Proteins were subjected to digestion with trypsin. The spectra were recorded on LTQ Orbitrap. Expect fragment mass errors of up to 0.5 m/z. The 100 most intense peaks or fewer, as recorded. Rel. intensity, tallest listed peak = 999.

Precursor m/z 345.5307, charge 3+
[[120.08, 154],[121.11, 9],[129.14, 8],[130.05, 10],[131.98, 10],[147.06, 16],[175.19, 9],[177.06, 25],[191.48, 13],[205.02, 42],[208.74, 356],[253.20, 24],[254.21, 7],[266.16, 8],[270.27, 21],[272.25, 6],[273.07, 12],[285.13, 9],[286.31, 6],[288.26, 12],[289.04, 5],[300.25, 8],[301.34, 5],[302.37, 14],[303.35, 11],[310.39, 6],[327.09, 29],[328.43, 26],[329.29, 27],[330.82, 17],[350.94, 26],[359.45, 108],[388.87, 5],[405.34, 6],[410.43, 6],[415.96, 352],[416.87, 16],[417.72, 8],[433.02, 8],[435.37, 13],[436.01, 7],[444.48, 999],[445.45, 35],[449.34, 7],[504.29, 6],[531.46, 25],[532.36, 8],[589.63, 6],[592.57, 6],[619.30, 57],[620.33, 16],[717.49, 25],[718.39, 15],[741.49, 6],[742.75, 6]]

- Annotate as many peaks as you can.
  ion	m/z
y_3++ +LRK	208.74
y_4 +D	531.46
y_5 +W	717.49
y_5++	359.45
y_6++ +I	415.96
y_7++ +G	444.48
b_2 +FG	205.02
b_5 +IWD	619.30
a_2	177.06
immonium F	120.08
y_4 isotope	532.36
b_5 isotope	620.33
y_5 isotope	718.39

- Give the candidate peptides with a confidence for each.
  FGIWDLRK
Match confidence: firm
Other possibilities: nothing close

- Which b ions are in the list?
  b2 and b5.

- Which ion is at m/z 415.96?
  m/z 415.96 is identified as y_6++, representing the last 6 residues (IWDLRK), charge 2+.

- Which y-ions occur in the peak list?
  y3, y4, y5, y6 and y7.

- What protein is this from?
  ABC-type xenobiotic transporter (OSJNBa0058K23.17, Q7XTT6), residues 1313 to 1320 (other genes whose proteins hold it: 3).